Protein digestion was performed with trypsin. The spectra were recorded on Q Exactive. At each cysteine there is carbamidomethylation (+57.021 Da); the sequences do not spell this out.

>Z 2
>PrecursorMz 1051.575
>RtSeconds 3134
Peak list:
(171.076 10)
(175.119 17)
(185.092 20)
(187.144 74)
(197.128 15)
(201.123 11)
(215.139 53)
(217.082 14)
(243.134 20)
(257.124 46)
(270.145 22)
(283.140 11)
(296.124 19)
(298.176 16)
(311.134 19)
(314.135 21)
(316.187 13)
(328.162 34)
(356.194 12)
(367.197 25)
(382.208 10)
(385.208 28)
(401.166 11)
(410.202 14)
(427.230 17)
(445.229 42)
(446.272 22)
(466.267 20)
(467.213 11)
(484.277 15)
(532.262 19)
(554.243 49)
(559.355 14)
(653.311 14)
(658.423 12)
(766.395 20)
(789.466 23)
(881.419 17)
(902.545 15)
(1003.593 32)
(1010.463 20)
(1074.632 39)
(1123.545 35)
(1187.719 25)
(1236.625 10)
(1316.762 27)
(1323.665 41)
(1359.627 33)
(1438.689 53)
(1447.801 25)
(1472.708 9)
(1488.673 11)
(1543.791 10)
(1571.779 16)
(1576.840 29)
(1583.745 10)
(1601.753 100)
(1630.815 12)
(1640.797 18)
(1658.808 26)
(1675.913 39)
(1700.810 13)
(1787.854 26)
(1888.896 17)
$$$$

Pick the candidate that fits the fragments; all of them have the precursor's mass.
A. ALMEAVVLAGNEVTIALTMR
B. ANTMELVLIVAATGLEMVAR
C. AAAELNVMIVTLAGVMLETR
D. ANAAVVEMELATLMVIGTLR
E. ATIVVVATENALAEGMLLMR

ANAAVVEMELATLMVIGTLR, listed as D.

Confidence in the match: 99%
Peak identities:
- 175.119: y1
- 257.124: b3
- 311.134: b4-NH3
- 328.162: b4
- 356.194: internal NAAV
- 410.202: b5-NH3
- 427.230: b5
- 446.272: y4
- 559.355: y5
- 658.423: y6
- 789.466: y7
- 902.545: y8
- 1003.593: y9
- 1074.632: y10
- 1187.719: y11
- 1316.762: y12
- 1447.801: y13
- 1543.791: b15
- 1576.840: y14
- 1675.913: y15